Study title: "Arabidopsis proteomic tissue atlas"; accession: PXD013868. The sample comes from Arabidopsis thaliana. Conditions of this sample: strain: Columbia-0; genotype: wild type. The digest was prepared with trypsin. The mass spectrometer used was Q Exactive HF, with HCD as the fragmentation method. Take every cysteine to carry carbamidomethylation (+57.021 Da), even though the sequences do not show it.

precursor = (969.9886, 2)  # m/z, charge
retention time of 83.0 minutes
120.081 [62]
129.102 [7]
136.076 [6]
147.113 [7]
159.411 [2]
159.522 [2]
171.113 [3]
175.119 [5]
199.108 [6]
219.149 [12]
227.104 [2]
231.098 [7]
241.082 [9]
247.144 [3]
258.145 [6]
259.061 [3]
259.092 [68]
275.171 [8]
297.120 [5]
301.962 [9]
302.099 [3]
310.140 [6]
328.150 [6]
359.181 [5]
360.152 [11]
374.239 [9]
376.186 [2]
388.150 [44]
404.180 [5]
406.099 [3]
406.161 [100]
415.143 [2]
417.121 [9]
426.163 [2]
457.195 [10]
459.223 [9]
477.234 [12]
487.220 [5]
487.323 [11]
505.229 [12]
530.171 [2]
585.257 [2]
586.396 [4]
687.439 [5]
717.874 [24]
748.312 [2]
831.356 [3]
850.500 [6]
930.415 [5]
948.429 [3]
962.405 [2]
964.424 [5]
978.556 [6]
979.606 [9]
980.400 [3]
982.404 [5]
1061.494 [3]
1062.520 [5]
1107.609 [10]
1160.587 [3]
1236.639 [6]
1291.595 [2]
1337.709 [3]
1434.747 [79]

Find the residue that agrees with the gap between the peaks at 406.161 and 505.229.
For a gap of 99.068, the match is valine (V), with residue mass 99.068.

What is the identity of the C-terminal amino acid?
Lysine [K].

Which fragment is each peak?
147.11 is y1 | 275.17 is y2 | 374.24 is y3 | 487.32 is y4 | 586.40 is y5 | 687.44 is y6 | 850.50 is y7 | 978.56 is y9 | 1107.61 is y10 | 1236.64 is y11 | 1434.75 is y13 | 717.87 is y13++ | 259.09 is b2 | 406.16 is b3 | 505.23 is b4 | 129.10 is y1-H2O | 258.15 is y2-NH3 | 241.08 is b2-H2O | 388.15 is b3-H2O | 487.22 is b4-H2O | 231.10 is a2 | 477.23 is a4 | 171.11 is int(PT-CO) | 199.11 is int(PT) | 219.15 is int(FV-CO) | 247.14 is int(FV) | 310.14 is int(PTE-H2O) | 328.15 is int(PTE) | 376.19 is int(EFV) | 457.20 is int(PTEE) | 120.08 is immonium F | 136.08 is immonium Y

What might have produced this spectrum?
- EEFVPTEEGAYTVIVQK, probability 99%